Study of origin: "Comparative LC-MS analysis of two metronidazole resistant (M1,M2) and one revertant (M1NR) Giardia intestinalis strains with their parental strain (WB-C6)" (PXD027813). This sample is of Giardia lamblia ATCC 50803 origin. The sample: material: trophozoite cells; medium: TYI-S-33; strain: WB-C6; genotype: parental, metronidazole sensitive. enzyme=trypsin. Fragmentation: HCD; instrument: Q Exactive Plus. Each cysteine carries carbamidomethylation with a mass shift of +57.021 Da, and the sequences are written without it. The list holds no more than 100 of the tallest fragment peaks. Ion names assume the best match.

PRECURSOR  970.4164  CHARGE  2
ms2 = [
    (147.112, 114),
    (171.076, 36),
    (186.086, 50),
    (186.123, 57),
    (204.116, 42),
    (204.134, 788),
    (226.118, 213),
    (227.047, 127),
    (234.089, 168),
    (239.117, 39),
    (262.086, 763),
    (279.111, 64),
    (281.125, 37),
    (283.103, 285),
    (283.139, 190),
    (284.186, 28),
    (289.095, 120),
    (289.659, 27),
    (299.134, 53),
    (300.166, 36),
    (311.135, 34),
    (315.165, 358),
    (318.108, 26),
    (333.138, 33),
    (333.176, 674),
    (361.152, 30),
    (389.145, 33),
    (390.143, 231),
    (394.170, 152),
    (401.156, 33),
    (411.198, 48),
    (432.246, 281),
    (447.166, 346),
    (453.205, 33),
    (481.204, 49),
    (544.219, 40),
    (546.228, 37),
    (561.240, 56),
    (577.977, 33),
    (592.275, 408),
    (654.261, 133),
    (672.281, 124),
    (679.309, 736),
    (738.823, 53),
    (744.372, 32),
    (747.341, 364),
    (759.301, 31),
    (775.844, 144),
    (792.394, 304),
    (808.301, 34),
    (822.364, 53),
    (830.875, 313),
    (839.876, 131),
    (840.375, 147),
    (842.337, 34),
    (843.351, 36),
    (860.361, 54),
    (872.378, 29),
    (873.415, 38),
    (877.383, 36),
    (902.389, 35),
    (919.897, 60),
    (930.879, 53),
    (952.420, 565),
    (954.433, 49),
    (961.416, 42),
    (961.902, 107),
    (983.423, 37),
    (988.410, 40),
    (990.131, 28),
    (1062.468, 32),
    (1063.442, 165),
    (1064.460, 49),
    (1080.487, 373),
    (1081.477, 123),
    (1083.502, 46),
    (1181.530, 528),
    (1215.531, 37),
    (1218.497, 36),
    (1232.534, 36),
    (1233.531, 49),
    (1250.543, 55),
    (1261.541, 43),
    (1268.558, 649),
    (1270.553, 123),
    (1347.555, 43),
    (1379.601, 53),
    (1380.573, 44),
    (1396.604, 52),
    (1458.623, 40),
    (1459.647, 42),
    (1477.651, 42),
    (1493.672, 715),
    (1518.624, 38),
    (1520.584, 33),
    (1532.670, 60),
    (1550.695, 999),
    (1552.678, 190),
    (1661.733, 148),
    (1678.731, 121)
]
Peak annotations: 1550.70 is y14, 204.13 is y2, 262.09 is b2, 679.31 is y6, 1493.67 is y13, 333.18 is y3, 1268.56 is y11, 952.42 is y8, 1181.53 is y10, 592.28 is y5, 1080.49 is y9, 747.34 is y13²⁺, 315.17 is y3-H2O, 447.17 is b4, 830.88 is y15-H2O²⁺, 792.39 is y7, 432.25 is y4, 390.14 is b3, 226.12 is int PQ, 283.14 is int QGP, 234.09 is a2, 1063.44 is y9-NH3, 1661.73 is y15-NH3, 840.38 is y15²⁺ iso1, 775.84 is y14²⁺, 654.26 is b6-H2O, 839.88 is y15²⁺, 672.28 is b6, 1678.73 is y15, 289.10 is int CQ, 147.11 is y1, 961.90 is precursor-NH3²⁺, 919.90 is y16²⁺, 1532.67 is y14-H2O, 186.12 is y2-H2O, 1250.54 is y11-H2O, 860.36 is b8, 738.82 is y13-NH3²⁺, 1379.60 is y12-NH3, 1396.60 is y12, 186.09 is int QG, 1233.53 is a11, 411.20 is int QGPQ, 1261.54 is b11, 961.42 is precursor-H2O²⁺, 988.41 is b9, 544.22 is b5, 842.34 is b8-H2O, 1062.47 is y9-H2O, 759.30 is b7, 361.15 is int CLS
Shortlist:
  TCQGPQSTQCLSCVEGK (confidence 99%)
Monoisotopic mass: 1938.8234 Da
Mass error: -2.6 ppm
Intensity explained: 82%
Order not fixed by the main ion series: none